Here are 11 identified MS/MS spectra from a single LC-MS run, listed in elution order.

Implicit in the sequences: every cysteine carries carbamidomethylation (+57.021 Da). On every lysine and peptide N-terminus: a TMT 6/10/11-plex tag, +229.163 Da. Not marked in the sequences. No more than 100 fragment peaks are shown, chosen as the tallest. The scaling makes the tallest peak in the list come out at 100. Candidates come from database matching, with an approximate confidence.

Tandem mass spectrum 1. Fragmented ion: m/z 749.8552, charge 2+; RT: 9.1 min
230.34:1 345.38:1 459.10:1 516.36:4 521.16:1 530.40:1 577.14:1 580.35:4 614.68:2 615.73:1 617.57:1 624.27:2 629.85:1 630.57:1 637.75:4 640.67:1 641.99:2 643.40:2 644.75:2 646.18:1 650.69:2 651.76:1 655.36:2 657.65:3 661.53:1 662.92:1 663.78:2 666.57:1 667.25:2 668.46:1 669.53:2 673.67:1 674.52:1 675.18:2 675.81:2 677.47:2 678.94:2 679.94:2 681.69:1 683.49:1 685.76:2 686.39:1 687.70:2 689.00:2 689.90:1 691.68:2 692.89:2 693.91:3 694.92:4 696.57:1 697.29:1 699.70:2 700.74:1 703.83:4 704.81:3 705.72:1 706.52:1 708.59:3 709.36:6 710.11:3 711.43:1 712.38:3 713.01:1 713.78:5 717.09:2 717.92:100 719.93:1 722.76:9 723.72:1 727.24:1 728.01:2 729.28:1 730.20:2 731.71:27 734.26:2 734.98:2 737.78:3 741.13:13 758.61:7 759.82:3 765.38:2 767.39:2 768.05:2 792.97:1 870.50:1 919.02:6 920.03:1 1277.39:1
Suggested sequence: DNACNDM[Oxidation]GK (prob. 90%)
Cleavages seen: 2 of 8
Peak labels:
ion	m/z
y4	694.92
b6	919.02
b6 isotope	920.03

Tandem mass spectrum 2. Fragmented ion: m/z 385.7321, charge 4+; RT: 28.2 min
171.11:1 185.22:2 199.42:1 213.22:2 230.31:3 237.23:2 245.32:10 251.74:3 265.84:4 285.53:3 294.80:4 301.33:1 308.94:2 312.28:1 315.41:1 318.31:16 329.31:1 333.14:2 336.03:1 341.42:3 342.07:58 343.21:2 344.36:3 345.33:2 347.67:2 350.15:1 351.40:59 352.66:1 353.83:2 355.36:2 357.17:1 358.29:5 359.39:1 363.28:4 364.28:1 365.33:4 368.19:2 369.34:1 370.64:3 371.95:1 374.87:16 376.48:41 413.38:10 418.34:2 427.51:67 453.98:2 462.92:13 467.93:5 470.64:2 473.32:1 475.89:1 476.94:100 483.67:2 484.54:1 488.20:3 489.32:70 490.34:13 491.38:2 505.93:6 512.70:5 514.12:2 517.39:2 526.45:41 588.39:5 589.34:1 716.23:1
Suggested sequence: YHADHVVLK (prob. 99%)
Cleavages seen: 5 of 8
Peak labels:
ion	m/z
y1	376.48
y2	489.32
y2++	245.32
y3	588.39
y3++	294.80
y4++	344.36
y7++	505.93
b5++	427.51
b6++	476.94
b6+++	318.31
b7++	526.45
b7+++	351.40
a1	365.33
y2 isotope	490.34
y3 isotope	589.34

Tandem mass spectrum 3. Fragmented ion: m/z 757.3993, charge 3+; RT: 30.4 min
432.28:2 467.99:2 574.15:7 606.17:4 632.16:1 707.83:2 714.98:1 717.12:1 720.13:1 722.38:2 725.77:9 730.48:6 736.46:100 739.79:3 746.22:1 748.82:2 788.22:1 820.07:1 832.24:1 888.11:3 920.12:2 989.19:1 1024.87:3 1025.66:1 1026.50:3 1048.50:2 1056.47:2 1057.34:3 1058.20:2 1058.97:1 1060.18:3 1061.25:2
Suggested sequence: SDAEAEIDM[Oxidation]ENSKK (prob. 90%)
Cleavages seen: 3 of 13
Peak labels:
ion	m/z
y6++	606.17
y12++	920.12
b11++	725.77

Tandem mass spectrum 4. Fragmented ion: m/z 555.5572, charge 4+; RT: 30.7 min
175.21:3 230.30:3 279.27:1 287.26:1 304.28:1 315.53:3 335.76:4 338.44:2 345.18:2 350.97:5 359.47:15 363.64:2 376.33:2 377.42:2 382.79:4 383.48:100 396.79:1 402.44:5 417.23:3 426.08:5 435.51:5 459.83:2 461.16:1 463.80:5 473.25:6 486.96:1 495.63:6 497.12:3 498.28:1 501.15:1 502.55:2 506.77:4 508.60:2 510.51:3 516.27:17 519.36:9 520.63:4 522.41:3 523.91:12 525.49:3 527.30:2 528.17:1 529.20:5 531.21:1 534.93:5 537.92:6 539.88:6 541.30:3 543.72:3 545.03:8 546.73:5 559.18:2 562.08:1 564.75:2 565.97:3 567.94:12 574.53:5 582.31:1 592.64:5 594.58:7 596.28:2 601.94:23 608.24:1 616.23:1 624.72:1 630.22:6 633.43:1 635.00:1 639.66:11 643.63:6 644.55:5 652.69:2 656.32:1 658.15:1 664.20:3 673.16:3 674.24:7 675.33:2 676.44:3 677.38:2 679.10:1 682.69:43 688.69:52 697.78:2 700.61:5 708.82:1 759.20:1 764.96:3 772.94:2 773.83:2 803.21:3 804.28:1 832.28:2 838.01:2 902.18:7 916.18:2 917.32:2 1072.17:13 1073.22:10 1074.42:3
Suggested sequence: SSDRKDGVLEEQIER (prob. 99%)
Cleavages seen: 10 of 14
Peak labels:
ion	m/z
y3	417.23
y4	545.03
y5	674.24
y6	803.21
y7	916.18
y9	1072.17
y11++	772.94
y12+++	567.94
b3	519.36
b13+++	639.66
b14+++	682.69
y6 isotope	804.28
y9 isotope	1073.22

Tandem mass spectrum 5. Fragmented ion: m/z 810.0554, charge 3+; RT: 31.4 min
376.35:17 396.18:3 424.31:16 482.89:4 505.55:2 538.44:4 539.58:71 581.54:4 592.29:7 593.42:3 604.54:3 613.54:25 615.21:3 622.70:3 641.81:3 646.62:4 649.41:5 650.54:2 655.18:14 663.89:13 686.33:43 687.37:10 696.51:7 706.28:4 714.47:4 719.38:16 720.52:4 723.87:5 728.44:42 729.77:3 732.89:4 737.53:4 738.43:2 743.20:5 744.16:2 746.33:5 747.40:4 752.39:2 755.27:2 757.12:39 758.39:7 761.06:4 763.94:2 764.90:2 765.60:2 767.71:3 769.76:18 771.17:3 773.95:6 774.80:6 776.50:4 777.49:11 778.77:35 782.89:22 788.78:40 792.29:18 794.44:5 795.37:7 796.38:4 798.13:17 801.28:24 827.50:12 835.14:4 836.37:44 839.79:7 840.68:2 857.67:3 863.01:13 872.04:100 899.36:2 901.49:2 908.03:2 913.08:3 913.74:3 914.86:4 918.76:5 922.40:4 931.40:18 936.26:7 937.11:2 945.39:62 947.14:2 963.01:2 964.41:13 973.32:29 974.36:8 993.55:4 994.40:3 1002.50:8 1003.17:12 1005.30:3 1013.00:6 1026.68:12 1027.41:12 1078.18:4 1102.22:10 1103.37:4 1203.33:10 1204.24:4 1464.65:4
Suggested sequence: GHPAGGEENM[Oxidation]TETDAFYK (prob. 99%)
Cleavages seen: 13 of 17
Peak labels:
ion	m/z
y1	376.35
y3	686.33
y4	757.12
y6	973.32
y8	1203.33
y10	1464.65
y10++	732.89
y16++	1003.17
b2	424.31
b4	592.29
b5	649.41
b6	706.28
b8	964.41
b10++	613.54
b11++	663.89
b12++	728.44
b13++	778.77
b14++	836.37
b15++	872.04
b16++	945.39
b17++	1026.68
b12-H2O++	719.38
b13-H2O++	769.76
b14-H2O++	827.50
b15-H2O++	863.01
a2	396.18
b9++ or y2	539.58
b11-H2O++ or b11-NH3++	655.18
b4 isotope	593.42
b5 isotope	650.54
y3 isotope	687.37
y6 isotope	974.36
y8 isotope	1204.24

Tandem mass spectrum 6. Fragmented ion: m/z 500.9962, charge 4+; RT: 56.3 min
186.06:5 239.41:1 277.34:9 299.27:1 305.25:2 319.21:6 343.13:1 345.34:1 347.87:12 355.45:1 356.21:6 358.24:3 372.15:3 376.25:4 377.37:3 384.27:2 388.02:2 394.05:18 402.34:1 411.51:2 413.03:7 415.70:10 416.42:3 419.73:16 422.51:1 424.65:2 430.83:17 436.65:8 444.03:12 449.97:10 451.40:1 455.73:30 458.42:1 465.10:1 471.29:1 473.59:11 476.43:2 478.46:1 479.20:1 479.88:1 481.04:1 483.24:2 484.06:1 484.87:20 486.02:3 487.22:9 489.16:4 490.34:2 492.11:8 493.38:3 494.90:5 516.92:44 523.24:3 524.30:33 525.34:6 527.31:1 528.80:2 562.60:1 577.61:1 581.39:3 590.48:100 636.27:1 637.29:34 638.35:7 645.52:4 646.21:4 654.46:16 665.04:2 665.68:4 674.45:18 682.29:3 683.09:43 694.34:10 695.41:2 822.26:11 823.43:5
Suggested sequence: FFIGQFSDDRHCSR (prob. 99%)
Cleavages seen: 7 of 13
Peak labels:
ion	m/z
y6++	415.70
y7++	473.59
y8++	516.92
y9++	590.48
y9+++	394.05
y10++	654.46
y11++	683.09
y11+++	455.73
b2	524.30
b3	637.29
b4	694.34
b4++	347.87
b5	822.26
b2 isotope	525.34
b3 isotope	638.35
b4 isotope	695.41
b5 isotope	823.43

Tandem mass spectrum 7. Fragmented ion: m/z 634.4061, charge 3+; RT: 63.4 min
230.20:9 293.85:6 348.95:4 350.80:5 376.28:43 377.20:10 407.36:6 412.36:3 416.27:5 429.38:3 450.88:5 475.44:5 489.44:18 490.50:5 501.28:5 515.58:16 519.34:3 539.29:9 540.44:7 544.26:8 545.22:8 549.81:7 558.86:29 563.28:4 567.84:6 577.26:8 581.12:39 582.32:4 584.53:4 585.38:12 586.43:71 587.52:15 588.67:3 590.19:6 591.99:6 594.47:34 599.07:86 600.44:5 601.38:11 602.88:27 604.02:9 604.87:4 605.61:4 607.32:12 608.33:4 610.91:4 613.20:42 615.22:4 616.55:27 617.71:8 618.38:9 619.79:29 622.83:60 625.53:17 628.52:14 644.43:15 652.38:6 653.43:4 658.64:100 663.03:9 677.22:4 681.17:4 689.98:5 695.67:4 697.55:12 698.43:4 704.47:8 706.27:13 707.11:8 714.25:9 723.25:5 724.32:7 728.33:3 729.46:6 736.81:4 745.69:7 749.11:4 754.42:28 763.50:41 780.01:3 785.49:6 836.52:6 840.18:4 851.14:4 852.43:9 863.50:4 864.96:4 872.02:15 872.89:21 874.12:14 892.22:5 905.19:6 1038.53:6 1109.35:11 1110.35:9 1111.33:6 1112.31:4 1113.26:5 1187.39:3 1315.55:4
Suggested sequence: KLLSESAQPLK (prob. 99%)
Cleavages seen: 9 of 10
Peak labels:
ion	m/z
y1	376.28
y2	489.44
y3	586.43
y5	785.49
y9++	601.38
b2++	350.80
b3++	407.36
b4++	450.88
b5++	515.58
b6++	558.86
b7++	594.47
b8++	658.64
b10++	763.50
y4-NH3	697.55
parent-H2O+++	628.52
y1 isotope	377.20
y2 isotope	490.50
y4-NH3 isotope	698.43

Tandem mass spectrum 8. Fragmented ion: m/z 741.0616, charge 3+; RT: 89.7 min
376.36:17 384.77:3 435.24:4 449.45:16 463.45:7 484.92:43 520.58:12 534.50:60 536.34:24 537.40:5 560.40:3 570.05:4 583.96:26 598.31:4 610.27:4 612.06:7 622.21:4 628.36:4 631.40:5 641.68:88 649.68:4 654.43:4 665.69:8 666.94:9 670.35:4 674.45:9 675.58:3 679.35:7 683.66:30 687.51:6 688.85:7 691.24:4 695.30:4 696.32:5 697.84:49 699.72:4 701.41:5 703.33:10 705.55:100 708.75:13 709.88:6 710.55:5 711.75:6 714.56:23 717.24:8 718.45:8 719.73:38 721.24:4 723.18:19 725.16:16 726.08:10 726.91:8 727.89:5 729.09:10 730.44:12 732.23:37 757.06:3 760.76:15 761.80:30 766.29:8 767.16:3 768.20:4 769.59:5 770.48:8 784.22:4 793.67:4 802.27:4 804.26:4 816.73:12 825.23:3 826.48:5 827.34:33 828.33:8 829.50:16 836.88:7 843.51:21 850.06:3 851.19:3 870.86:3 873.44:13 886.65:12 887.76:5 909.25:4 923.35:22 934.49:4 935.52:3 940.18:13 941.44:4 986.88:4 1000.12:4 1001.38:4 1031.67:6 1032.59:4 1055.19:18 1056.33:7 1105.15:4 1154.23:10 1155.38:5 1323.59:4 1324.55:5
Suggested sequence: GAVSSHEAVVDLSGFCK (prob. 98%)
Cleavages seen: 9 of 16
Peak labels:
ion	m/z
y1	376.36
y2	536.34
y5	827.34
y10	1324.55
b5	631.40
b7++	449.45
b8++	484.92
b9++	534.50
b10++	583.96
b11++	641.68
b12++	697.84
b15++	843.51
b13-H2O++	732.23
y2 isotope	537.40
y5 isotope	828.33

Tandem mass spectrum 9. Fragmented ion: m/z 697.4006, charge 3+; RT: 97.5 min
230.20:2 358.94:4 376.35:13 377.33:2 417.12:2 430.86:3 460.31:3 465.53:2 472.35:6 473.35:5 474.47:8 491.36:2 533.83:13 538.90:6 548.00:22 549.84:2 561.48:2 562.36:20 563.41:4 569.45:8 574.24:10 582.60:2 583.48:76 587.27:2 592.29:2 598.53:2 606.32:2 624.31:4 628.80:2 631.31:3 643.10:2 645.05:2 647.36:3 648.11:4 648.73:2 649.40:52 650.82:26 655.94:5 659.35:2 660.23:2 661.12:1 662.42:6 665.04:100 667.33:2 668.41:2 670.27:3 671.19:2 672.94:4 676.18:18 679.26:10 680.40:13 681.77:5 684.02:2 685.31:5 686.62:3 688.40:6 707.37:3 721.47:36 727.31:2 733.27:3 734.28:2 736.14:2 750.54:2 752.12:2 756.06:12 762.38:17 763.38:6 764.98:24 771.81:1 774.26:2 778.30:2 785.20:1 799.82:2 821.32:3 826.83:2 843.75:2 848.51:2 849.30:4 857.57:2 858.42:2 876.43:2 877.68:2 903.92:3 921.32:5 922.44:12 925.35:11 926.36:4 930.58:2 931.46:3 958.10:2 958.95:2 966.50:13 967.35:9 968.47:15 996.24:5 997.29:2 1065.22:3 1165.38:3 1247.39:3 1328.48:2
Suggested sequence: KEGSSFAYISWK (prob. 99%)
Cleavages seen: 7 of 11
Peak labels:
ion	m/z
y1	376.35
y2	562.36
y3	649.40
y4	762.38
y5	925.35
b5++	474.47
b6++	548.00
b7++	583.48
b8++	665.04
b9++	721.47
b10++	764.98
y3-H2O	631.31
b5-NH3	930.58
b7-H2O++	574.24
b10-H2O++	756.06
y9-NH3++ or y9-H2O++	650.82
y10-H2O++ or y10-NH3++	679.26
y1 isotope	377.33
y2 isotope	563.41
y4 isotope	763.38
y5 isotope	926.36

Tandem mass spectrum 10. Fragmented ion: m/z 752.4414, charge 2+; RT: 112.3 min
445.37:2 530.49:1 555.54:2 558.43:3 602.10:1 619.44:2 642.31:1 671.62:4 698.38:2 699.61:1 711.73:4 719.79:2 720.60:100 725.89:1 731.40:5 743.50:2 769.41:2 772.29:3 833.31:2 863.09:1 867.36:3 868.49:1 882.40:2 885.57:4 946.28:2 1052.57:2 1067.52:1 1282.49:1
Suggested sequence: SAGILTLPIM[Oxidation]SR (prob. 90%)
Cleavages seen: 4 of 11
Peak labels:
ion	m/z
y5	619.44
b4	558.43
b5	671.62
b6	772.29
b7	885.57
parent-H2O++	743.50

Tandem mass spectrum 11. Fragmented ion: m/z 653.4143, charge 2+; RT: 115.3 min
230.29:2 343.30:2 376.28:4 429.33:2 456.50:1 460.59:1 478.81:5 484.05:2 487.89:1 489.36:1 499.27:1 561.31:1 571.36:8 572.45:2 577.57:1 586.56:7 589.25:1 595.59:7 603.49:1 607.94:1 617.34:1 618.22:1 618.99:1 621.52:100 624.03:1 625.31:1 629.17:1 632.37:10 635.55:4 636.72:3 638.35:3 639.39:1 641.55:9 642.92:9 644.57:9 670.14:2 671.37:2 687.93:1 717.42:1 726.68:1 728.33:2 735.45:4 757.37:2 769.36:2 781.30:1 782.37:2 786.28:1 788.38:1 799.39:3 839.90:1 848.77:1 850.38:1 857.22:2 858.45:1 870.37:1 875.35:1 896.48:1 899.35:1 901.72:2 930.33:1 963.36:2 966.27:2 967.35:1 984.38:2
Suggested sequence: ILDVM[Oxidation]LK (prob. 90%)
Cleavages seen: 3 of 6
Peak labels:
ion	m/z
y1	376.28
y4	735.45
b1	343.30
b3	571.36
b5-H2O	799.39
parent-H2O++	644.57
b3 isotope	572.45

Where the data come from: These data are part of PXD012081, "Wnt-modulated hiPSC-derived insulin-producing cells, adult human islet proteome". The sample was sourced from Homo sapiens. Recorded for this sample: run type: fraction series; material: hiPSC-derived pancreatic endocrine cells and adult pancreatic islets (mixed in TMT pool); extract: basic pH reversed-phase peptide fraction. The peptides come from proteins digested with trypsin. MS instrument: Orbitrap Fusion | fragmentation: CID. Fragments were measured at unit resolution, so match them within 0.5 m/z.